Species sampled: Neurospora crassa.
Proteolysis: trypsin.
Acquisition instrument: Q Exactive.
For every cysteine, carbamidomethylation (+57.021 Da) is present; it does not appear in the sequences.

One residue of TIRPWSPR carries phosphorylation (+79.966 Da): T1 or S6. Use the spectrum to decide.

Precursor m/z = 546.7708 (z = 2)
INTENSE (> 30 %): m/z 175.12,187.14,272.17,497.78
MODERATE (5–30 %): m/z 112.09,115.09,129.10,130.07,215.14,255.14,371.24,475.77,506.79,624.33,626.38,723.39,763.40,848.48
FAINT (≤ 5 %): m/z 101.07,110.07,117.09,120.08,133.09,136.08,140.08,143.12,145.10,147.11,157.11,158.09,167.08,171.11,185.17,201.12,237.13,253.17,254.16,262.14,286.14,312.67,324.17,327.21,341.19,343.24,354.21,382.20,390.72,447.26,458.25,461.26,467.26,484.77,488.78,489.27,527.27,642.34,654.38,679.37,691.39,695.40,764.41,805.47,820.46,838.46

Site = S6; peptide = TIRPWS[+79.9663]PR. The ions b2 at 215.14, b3 at 371.24 and b5 at 654.38 fit S6 and not T1.

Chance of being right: 99%
Peak assignments:
112.09,immonium R-NH3
157.11,y1-H2O
158.09,y1-NH3
175.12,y1
187.14,a2
215.14,b2
254.16,y2-H2O
255.14,y2-NH3
272.17,y2
312.67,y5-H3PO4++
341.19,y3-H3PO4
343.24,a3
354.21,b3-NH3
371.24,b3
390.72,y6-H3PO4++
447.26,y7-H3PO4++
497.78,precursor-H3PO4++
527.27,y4-H3PO4
624.33,y5-H3PO4
626.38,a5
654.38,b5
723.39,b6-H3PO4
820.46,b7-H3PO4